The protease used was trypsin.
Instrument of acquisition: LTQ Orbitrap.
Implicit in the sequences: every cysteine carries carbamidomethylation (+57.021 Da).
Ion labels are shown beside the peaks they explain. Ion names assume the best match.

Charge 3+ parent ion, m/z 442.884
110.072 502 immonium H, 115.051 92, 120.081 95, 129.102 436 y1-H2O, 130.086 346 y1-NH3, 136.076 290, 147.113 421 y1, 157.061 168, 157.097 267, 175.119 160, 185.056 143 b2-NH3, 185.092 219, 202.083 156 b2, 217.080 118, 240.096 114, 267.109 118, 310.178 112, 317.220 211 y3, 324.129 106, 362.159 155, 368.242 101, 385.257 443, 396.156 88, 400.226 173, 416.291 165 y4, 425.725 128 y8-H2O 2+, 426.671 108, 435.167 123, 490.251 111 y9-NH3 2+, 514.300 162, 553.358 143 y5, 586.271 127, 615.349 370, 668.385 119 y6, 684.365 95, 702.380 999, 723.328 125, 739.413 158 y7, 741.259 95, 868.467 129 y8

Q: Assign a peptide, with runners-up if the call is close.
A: SNEQEADHVGIK
Probability: 0.99
Could also be: none found

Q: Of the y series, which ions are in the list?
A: y1, y3, y4, y5, y6, y7 and y8.